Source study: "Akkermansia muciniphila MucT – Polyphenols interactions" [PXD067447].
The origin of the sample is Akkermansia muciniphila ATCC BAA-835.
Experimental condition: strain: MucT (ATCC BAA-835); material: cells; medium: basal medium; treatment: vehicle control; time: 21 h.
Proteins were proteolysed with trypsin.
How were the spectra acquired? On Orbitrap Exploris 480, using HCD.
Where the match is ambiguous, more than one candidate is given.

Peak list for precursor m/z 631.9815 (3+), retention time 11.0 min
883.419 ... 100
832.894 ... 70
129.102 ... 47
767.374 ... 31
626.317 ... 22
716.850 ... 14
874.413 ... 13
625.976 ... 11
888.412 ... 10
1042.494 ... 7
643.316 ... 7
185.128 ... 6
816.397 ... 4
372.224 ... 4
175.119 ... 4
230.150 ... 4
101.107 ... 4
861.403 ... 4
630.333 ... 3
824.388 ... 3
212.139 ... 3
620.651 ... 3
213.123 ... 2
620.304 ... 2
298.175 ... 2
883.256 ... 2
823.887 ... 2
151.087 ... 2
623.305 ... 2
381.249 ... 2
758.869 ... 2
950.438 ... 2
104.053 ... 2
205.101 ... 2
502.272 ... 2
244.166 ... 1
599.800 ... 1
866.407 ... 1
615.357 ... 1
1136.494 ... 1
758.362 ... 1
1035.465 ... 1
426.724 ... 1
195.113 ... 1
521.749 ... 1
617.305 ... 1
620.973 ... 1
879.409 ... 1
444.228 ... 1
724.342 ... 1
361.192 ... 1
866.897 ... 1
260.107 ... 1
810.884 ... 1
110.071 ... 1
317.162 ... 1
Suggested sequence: KTMTFSRPEGEQQQAR - firm
Modifications: none
Molecular formula: C78H128N26O27S
Calculated monoisotopic mass: 1892.9163 Da
Precursor error: +3.4 ppm
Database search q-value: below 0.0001
Marked peaks: a1 at 101.107 | imm(M) at 104.053 | y1 at 175.119 | b2-H2O at 212.139 | b2-NH3 at 213.123 | b2 at 230.150 | b3 at 361.192 | b7^2+ at 426.724 | b4-H2O at 444.228 | y4 at 502.272 | y9^2+ at 521.749 | y10^2+ at 599.800 | precursor-H2O^3+ at 625.976 | y5 at 630.333 | y11^2+ at 643.316 | y12^2+ at 716.850 | y13-H2O^2+ at 758.362 | y13-NH3^2+ at 758.869 | y13^2+ at 767.374 | y7 at 816.397 | y14-H2O^2+ at 823.887 | y14-NH3^2+ at 824.388 | y14^2+ at 832.894 | y15-H2O^2+ at 874.413 | y15^2+ at 883.419 | y9 at 1042.494